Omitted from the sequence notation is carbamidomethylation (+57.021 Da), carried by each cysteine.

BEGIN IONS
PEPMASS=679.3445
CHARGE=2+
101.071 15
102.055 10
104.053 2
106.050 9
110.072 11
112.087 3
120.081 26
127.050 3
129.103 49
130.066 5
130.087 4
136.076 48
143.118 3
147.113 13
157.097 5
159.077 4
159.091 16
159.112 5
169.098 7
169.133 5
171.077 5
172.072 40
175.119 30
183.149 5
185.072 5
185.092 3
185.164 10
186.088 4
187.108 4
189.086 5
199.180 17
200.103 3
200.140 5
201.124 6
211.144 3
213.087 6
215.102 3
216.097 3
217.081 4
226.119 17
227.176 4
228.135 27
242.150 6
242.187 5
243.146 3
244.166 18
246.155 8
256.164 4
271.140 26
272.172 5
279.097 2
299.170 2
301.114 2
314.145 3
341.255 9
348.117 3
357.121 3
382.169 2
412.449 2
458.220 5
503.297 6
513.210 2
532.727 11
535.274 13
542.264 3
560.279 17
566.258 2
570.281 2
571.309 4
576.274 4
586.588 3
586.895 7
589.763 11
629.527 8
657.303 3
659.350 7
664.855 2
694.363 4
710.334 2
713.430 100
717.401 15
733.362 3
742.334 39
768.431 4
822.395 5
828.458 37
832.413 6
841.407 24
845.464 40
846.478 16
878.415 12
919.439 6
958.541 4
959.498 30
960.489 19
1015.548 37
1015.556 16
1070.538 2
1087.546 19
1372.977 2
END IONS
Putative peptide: GNVQMDPISQLR
Confidence in the match: 0.90
Calculated mass: 1356.6820 Da | Intensity explained: 30% | Bond coverage: 7 of 11 | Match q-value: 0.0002 | Measured neutral mass: 1356.674 Da | Order taken from the database: G1-N2, P7-I8, S9-L11
Marked peaks: 101.071 [imm Q]; 104.053 [imm M]; 112.087 [imm R-NH3]; 172.072 [b2]; 175.119 [y1]; 243.146 [a3]; 271.140 [b3]; 382.169 [b4-NH3]; 503.297 [y4]; 513.210 [b5-NH3]; 535.274 [y9-H2O^2]; 713.430 [y6]; 828.458 [y7]; 959.498 [y8]; 1070.538 [y9-NH3]; 1087.546 [y9]

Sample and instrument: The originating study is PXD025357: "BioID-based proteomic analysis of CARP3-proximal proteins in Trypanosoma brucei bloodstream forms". Organism(s): Trypanosoma brucei. Experimental condition: material: cells; time: bloodstream form. The digestion used trypsin. Recorded on Q Exactive. Fragment m/z values are singly charged equivalents where a charge could be assigned, and as recorded otherwise.